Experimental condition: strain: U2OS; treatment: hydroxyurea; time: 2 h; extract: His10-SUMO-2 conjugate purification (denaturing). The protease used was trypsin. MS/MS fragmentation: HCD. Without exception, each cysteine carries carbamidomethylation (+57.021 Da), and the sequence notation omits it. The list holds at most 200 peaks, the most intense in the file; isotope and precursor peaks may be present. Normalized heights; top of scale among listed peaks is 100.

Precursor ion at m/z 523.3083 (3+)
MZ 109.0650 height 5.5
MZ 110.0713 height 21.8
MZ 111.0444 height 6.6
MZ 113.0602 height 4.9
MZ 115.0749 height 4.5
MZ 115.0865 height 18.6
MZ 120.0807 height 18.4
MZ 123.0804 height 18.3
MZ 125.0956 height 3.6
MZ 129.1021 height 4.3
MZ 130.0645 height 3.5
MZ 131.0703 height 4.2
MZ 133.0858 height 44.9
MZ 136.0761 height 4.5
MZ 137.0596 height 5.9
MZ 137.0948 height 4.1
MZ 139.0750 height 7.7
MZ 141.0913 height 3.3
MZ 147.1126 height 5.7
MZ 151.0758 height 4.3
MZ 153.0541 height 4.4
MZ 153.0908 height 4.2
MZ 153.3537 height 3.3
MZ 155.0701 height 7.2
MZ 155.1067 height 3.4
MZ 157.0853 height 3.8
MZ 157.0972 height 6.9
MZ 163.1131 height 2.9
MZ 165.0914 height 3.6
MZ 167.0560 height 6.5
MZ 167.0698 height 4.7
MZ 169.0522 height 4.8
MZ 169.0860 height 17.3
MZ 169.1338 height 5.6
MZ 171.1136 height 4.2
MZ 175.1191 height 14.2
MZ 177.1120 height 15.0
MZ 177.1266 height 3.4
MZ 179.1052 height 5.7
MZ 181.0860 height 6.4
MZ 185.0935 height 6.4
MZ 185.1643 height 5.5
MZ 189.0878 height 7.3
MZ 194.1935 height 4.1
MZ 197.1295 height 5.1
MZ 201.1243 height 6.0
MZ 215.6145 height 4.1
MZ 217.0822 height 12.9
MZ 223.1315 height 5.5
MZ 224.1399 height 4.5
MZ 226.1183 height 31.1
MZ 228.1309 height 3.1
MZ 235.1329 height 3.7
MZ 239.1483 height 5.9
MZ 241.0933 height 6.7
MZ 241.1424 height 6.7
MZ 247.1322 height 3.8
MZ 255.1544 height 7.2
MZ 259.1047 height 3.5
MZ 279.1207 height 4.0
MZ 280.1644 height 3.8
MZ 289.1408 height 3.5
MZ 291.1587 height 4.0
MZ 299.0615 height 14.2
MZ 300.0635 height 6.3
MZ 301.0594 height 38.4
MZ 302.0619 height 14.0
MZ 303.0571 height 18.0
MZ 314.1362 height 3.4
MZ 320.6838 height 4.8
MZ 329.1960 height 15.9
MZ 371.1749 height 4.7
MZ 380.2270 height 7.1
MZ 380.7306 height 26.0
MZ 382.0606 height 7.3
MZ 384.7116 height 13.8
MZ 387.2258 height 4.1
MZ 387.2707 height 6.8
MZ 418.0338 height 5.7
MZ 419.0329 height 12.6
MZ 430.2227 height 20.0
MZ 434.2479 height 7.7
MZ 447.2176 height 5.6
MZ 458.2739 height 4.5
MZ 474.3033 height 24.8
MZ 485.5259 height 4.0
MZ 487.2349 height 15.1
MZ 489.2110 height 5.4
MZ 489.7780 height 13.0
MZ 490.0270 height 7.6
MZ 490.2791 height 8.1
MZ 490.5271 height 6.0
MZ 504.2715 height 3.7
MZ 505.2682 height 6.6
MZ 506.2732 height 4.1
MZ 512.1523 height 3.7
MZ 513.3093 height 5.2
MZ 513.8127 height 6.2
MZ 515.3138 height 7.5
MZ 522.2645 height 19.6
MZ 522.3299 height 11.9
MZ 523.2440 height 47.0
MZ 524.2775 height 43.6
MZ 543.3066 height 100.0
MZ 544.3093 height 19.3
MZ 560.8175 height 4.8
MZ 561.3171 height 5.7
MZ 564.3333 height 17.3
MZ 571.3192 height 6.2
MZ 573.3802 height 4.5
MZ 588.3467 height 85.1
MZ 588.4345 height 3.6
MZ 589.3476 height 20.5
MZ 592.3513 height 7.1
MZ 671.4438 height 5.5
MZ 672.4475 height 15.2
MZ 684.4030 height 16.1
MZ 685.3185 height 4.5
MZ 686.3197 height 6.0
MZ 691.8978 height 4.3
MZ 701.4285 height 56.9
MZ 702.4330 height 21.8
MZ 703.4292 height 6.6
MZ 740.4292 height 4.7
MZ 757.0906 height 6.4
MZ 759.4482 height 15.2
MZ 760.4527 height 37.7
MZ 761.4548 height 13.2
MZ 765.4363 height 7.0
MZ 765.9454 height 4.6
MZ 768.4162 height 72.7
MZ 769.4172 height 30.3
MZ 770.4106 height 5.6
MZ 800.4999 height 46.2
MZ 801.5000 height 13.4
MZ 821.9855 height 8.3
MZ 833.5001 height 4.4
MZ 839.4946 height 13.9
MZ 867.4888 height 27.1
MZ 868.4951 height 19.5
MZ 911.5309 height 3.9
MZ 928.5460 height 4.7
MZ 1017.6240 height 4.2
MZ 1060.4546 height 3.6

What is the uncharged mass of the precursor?
Evaluating 3 × (m/z − 1.00728) gives 1566.903 Da.

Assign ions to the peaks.
175.1191 -> y1, 387.2707 -> y3, 474.3033 -> y4, 588.3467 -> y5, 701.4285 -> y6, 800.4999 -> y7, 513.3093 -> y9(2+), 430.2227 -> b3, 215.6145 -> b3(2+), 543.3066 -> b4, 320.6838 -> b5(2+), 768.4162 -> b6, 384.7116 -> b6(2+), 867.4888 -> b7, 434.2479 -> b7(2+), 571.3192 -> y5-NH3, 684.4030 -> y6-NH3, 911.5309 -> y8-NH3, 515.3138 -> a4, 839.4946 -> a7, 371.1749 -> int CLP, 513.8127 -> y9(2+) iso1, 544.3093 -> b4 iso1, 589.3476 -> y5 iso1, 702.4330 -> y6 iso1, 769.4172 -> b6 iso1, 801.5000 -> y7 iso1, 868.4951 -> b7 iso1

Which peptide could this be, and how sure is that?
RLCLPQVLNSVLR
Reliability: 0.99
Lower-ranked matches: none in contention

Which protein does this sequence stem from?
Ski-like protein (SKIL, P12757), residues 164 to 176.

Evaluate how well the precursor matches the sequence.
Calc. m/z 523.3082, error +0.2 ppm.

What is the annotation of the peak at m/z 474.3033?
m/z 474.3033: y4, the last 4 residues (SVLR), charge 1+.

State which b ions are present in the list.
b3, b4, b5, b6 and b7.